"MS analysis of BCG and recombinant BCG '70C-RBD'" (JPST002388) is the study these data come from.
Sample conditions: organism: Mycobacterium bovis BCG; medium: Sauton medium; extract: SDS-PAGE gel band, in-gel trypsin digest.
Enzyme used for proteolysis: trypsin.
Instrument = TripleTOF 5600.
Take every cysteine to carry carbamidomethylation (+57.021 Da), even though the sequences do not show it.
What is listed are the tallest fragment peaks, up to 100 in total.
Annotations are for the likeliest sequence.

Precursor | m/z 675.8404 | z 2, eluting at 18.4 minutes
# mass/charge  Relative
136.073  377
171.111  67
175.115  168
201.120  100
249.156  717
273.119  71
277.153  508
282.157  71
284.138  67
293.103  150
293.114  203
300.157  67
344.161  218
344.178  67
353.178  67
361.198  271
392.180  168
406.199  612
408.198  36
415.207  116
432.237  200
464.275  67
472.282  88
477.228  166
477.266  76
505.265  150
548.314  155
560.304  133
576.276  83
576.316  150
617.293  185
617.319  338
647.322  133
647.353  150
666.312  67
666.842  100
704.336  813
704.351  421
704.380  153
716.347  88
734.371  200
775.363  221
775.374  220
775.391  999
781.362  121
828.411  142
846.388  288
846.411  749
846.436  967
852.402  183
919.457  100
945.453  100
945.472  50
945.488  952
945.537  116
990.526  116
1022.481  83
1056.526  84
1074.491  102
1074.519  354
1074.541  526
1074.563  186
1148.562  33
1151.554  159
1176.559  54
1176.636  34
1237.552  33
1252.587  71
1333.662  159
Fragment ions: {"y1+ +R": 175.12, "y2+ +W": 361.20, "y3+ +A": 432.24, "y4+ +Q": 560.30, "y5+ +G": 617.32, "y6+ +S": 704.35, "y7+ +A": 775.39, "y8+ +A": 846.41, "y9+ +V": 945.49, "y10+ +E": 1074.54, "b2+ +LY": 277.15, "b3+ +E": 406.20, "b4+ +V": 505.27, "b5+ +A": 576.32, "b6+ +A": 647.35, "b7+ +S": 734.37, "b9+ +GQ": 919.46, "b10+ +A": 990.53, "b11+ +W": 1176.56, "y2-NH3+": 344.18, "y3-NH3+": 415.21, "y6-NH3++": 344.16, "y8-H2O+": 828.41, "y10-H2O+": 1056.53, "b7-H2O+": 716.35, "a2+": 249.16, "a4+": 477.27, "a5+": 548.31, "precursor-H2O++": 666.84, "int(VA)": 171.11, "int(SGQ)": 273.12, "int(YE)": 293.11, "int(EVA)": 300.16, "int(YEV)": 392.18, "Imm-Y": 136.07}
First choice: LYEVAASGQAWR
How sure: 99%
Modifications: none; Molecular formula: C61H91N17O18; Calculated monoisotopic mass: 1349.6728 Da; Precursor mass error: -4.8 ppm; Cleavages seen: 10 of 11; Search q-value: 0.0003; Measured neutral mass: 1349.666 Da; Residues whose order the peaks leave open: L1-Y2